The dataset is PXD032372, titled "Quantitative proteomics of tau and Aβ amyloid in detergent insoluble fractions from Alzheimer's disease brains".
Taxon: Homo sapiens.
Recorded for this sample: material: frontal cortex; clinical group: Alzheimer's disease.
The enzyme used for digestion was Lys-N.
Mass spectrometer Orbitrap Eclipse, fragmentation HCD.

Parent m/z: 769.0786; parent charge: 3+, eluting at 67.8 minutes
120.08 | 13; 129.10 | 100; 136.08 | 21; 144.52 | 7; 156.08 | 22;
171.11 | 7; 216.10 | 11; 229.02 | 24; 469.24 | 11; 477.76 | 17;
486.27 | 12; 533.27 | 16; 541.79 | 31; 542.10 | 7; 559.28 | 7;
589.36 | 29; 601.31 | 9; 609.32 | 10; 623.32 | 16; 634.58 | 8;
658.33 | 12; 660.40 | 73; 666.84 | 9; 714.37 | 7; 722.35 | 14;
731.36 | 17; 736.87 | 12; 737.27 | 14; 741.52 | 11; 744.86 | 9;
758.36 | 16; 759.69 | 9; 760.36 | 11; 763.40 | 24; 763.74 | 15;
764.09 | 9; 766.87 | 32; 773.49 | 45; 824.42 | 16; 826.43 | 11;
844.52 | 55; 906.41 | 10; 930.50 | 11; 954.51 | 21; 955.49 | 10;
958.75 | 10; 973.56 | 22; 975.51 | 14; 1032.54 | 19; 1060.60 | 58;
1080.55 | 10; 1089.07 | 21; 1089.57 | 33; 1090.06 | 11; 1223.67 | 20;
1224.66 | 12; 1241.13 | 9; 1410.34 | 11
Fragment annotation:
- y5, 589.36
- y6, 660.40
- y7, 773.49
- y8, 844.52
- y9, 973.56
- y10, 1060.60
- y11, 1223.67
- y17^2, 975.51
- y19^2, 1089.07
- b8, 954.51
- b8^2, 477.76
- b9^2, 541.79
- b10^2, 623.32
- b11^2, 666.84
- b12^2, 731.36
- b13^2, 766.87
- y19-17^2, 1080.55
- b8-17^2, 469.24
- b9-17^2, 533.27
- b12-18^2, 722.35
- b13-17^2, 758.36
- prec-17^3, 763.40
- immonium Y, 136.08
- y19^2+i, 1089.57
Rank 1: KNLNREAQQYSEALASTRIL
Confidence in the match: 0.99
Next best: -
Monoisotopic mass: 2304.2186 Da; Precursor mass error: -2.0 ppm; Bonds covered: 10 of 19; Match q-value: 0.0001; Protein: Golgi-associated plant pathogenesis-related protein 1 (GLIPR2, Q9H4G4); Neutral mass: 2304.214 Da; Residues the ladder does not order: N2-L3, N4-Q8, S16-L20